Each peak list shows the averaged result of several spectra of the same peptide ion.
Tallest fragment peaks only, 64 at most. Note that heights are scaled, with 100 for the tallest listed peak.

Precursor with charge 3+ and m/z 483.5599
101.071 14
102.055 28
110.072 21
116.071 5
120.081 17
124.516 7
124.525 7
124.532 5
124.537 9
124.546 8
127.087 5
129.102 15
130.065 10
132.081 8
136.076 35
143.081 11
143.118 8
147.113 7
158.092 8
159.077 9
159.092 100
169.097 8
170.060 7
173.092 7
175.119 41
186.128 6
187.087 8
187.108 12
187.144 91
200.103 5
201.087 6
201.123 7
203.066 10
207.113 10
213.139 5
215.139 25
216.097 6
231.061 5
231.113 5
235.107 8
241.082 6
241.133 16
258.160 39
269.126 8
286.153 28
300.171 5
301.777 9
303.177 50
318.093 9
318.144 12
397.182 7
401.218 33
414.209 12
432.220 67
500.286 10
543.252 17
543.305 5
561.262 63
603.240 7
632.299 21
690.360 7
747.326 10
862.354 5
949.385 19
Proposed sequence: TLWVSDDAEEQR
Match probability: 0.99
Alternative assignments: none
Elemental formula: C61H93N17O24; Monoisotopic mass: 1447.6579 Da; Matched intensity: 65%; Source protein: 2,3-dihydro-2,3-dihydroxybenzoate dehydrogenase (entA, P15047); Protein positions: 184-195
What each peak is: 175.119 y1 | 303.177 y2 | 432.220 y3 | 561.262 y4 | 632.299 y5 | 747.326 y6 | 862.354 y7 | 949.385 y8 | 215.139 b2 | 401.218 b3 | 500.286 b4 | 158.092 y1-NH3 | 286.153 y2-NH3 | 414.209 y3-H2O | 543.252 y4-H2O | 187.144 a2 | 169.097 int. VS-H2O | 173.092 int. AE-CO | 187.108 int. VS | 201.087 int. AE | 203.066 int. SD | 231.061 int. DD | 300.171 int. LW | 318.093 int. SDD | 101.071 imm Q | 102.055 imm E | 159.092 imm W

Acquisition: The sample was taken from Escherichia coli. The experiment used HCD for fragmentation.